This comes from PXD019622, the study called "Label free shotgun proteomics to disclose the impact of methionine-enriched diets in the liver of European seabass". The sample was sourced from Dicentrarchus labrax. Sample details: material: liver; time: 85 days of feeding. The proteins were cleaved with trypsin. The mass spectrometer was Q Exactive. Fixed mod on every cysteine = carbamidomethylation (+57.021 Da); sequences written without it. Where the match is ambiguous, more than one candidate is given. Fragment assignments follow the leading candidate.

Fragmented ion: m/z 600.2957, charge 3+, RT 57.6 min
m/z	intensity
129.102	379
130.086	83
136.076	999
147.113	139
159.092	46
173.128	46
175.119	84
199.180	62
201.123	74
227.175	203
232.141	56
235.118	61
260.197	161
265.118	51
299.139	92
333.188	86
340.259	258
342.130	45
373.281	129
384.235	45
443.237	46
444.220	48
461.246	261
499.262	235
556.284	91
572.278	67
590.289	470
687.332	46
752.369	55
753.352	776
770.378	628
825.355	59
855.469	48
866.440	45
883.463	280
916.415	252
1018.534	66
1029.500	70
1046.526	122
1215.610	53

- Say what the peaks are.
  y1+ +R (175.119) | y2+ +G (232.141) | y3+ +T (333.188) | y4+ +Q (461.246) | y5+ +E (590.289) | y6+ +Y (753.352) | y7+ +Y (916.415) | y8+ +L (1029.500) | b3+ +QRV (384.235) | b4+ +N[Deamidated] (499.262) | b5+ +G (556.284) | b7+ +VD (770.378) | b8+ +L (883.463) | b9+ +Y (1046.526) | y4-H2O+ (443.237) | y4-NH3+ (444.220) | y5-H2O+ (572.278) | b7-H2O+ (752.369) | b8-NH3+ (866.440) | a8+ (855.469) | a9+ (1018.534) | imm(Y) (136.076)

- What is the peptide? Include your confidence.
  QRVN[Deamidated]GVDLYYEQTGR
Est. probability: 98%

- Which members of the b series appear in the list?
  b3, b4, b5, b7, b8 and b9.

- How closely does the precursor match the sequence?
  Theoretical m/z 600.2955; mass error +0.4 ppm.

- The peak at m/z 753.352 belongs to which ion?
  m/z 753.352: y6+, the last 6 residues (YEQTGR), charge 1+.